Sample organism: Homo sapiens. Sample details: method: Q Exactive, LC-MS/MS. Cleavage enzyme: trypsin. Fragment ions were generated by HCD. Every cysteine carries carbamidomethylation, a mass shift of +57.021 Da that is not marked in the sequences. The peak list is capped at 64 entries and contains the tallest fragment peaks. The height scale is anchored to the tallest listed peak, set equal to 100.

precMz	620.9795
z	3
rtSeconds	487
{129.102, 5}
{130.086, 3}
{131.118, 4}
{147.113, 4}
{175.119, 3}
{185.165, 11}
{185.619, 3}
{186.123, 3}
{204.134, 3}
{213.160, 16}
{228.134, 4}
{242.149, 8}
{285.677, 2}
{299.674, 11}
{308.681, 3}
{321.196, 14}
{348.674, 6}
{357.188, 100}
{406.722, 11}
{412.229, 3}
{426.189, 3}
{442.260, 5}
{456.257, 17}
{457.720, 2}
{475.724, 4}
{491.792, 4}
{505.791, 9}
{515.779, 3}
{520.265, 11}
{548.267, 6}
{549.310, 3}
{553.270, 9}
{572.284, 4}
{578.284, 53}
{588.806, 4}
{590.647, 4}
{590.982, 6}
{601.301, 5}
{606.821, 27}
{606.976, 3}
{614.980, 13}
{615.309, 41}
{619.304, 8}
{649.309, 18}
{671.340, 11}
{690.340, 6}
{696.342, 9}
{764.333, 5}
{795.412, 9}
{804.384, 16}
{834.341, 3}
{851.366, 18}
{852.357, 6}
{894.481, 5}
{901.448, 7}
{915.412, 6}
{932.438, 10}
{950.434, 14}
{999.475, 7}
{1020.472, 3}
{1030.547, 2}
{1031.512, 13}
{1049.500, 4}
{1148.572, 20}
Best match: RGRVEDVVVSDECRGK - 0.90
Molecular formula: C74H129N27O27S
Calculated mass: 1859.9272 Da
Precursor error: -5.6 ppm
Share of listed intensity explained: 60%
Protein match: Glucosamine 6-phosphate N-acetyltransferase (GNPNAT1, Q96EK6)
Residues: 116-131
Species: Homo sapiens
Neutral mass: 1859.917 Da
Residues whose order the peaks leave open: R1-R3, V4-E5, C13-R14
Annotation: 129.102 -> y1-H2O | 130.086 -> y1-NH3 | 147.113 -> y1 | 185.619 -> b3(2+) | 186.123 -> y2-H2O | 204.134 -> y2 | 299.674 -> b5(2+) | 348.674 -> b6-NH3(2+) | 357.188 -> b6(2+) | 406.722 -> b7(2+) | 426.189 -> y7(2+) | 456.257 -> b8(2+) | 475.724 -> y8(2+) | 505.791 -> b9(2+) | 520.265 -> y4 | 549.310 -> b10(2+) | 606.821 -> b11(2+) | 614.980 -> prec-H2O(3+) | 615.309 -> prec-NH3(3+) | 649.309 -> y5 | 671.340 -> b12(2+) | 696.342 -> b6-NH3 | 764.333 -> y6 | 795.412 -> b7-NH3 | 834.341 -> y7-NH3 | 851.366 -> y7 | 894.481 -> b8-NH3 | 950.434 -> y8 | 1049.500 -> y9 | 1148.572 -> y10